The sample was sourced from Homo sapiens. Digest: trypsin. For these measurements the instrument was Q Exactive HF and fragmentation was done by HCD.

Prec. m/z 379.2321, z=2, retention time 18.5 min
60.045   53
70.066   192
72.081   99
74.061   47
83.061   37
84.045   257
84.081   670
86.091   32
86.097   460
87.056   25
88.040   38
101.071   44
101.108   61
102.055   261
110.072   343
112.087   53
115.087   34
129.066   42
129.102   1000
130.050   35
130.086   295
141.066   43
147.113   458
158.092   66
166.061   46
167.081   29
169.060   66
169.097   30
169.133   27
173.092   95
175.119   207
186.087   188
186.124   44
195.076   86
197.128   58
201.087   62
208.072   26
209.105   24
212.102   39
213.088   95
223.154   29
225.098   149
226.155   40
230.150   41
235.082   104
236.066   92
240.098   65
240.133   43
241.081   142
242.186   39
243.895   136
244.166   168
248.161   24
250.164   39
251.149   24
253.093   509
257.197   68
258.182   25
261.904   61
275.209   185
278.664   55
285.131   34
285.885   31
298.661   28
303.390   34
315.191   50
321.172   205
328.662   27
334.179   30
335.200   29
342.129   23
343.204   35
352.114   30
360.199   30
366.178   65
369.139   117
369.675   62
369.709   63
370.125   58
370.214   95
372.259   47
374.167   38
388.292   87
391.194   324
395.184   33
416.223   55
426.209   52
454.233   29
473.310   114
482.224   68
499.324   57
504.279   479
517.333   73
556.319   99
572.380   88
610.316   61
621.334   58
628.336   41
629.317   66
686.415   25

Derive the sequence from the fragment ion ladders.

Precursor m/z 379.2321 at 2+ works out to 756.450 Da neutral mass.

y series, C-terminal residue first, counted from water plus a proton (19.018):
y1 147.113: +128.095 = K
y2 244.166: +97.053 = P
y3 372.259: +128.093 = K
y4 473.310: +101.051 = T
y5 572.380: +99.070 = V
y6 686.415: +114.035 = N
Step from the last y ion to MH+: 71.04 = A

The matching peptide is ANVTKPK; 756.449 Da is its calculated mass.

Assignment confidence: very high
Explained peaks:
y1 +K 147.11
y2 +P 244.17
y3 +K 372.26
y4 +T 473.31
y5 +V 572.38
y6 +N 686.42
b2 +AN 186.09
y1-H2O 129.10
y1-NH3 130.09
y2-H2O 226.16
y6-NH3^2+ 335.20
b2-NH3 169.06
a2 158.09
immonium P 70.07
immonium V 72.08
immonium T 74.06
immonium K-NH3 84.08
immonium N 87.06
immonium K 101.11